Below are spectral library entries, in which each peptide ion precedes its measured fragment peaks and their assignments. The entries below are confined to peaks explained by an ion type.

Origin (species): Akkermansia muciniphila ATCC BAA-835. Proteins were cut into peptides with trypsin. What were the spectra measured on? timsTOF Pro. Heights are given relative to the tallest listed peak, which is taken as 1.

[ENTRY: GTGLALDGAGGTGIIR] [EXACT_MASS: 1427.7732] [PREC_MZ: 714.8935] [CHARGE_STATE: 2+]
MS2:
301.19;0.045 a4
329.18;0.090 b4
372.22;0.125 a5
382.21;0.111 b5-H2O
400.22;0.221 b5
458.31;0.092 y4
485.31;0.125 a6
495.29;0.106 b6-H2O
513.30;0.291 b6
550.80;0.169 y12 2+
559.36;0.027 y5
598.34;0.046 y13-H2O 2+
610.32;0.042 b7-H2O
616.38;0.065 y6
628.32;0.284 b7
635.85;0.098 y14 2+
673.39;0.312 y7
706.37;0.053 prec-NH3 2+
738.38;0.062 b9-H2O
744.43;0.200 y8
756.38;0.077 b9
801.46;0.449 y9
813.40;0.052 b10
898.47;0.030 y10-H2O
916.48;0.583 y10
1029.57;0.361 y11
1100.61;0.067 y12
1428.78;1.000 prec
END
Confidence: 0.99

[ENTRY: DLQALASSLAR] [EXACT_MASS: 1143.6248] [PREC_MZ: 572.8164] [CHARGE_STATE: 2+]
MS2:
201.12;0.034 a2
242.15;0.069 int(LQ)
313.19;0.057 int(LQA)
329.18;0.078 a3
339.16;0.036 b3-H2O
357.18;0.593 b3
428.21;0.586 b4
458.77;0.043 y9 2+
523.29;0.067 b5-H2O
533.30;0.686 y5
541.30;0.028 b5
604.34;0.977 y6
612.34;0.041 b6
717.42;0.942 y7
788.46;1.000 y8
898.52;0.214 y9-H2O
916.52;0.366 y9
END
Confidence: 0.99